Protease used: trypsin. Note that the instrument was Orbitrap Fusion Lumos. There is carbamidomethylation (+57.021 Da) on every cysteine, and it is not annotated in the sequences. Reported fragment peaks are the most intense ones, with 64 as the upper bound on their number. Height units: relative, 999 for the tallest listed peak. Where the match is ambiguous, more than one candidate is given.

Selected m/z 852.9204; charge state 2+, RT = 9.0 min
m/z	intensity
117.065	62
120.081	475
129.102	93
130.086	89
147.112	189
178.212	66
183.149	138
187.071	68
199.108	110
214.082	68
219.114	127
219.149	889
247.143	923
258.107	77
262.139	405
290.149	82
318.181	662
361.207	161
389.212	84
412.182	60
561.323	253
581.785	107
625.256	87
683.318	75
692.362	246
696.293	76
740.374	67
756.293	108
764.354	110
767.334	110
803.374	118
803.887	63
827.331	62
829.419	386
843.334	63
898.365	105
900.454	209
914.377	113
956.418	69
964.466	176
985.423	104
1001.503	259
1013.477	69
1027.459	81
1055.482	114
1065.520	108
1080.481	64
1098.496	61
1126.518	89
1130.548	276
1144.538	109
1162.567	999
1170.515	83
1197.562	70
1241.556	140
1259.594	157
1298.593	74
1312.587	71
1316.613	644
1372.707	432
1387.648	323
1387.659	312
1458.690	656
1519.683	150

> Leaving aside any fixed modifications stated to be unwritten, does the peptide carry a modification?
Modifications to report: none.

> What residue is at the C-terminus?
It is lysine (K).

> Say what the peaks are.
y1 at 147.112 | y2 at 262.139 | y3 at 361.207 | y5 at 561.323 | y6 at 692.362 | y7 at 829.419 | y8 at 900.454 | y9 at 1001.503 | y10 at 1130.548 | y11 at 1259.594 | y12 at 1316.613 | y13 at 1387.648 | y14 at 1458.690 | y15++ at 803.374 | b2 at 247.143 | b3 at 318.181 | y1-H2O at 129.102 | y1-NH3 at 130.086 | y12-H2O at 1298.593 | a2 at 219.149 | GE internal at 187.071 | FA internal at 219.114 | AGE internal at 258.107 | FAA internal at 290.149 | imm F at 120.081

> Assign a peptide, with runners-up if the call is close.
VFAAGEETAHMSLVDK
Confidence: confident

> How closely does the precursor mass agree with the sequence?
Against the calculated m/z of 852.9167, the error is +4.3 ppm.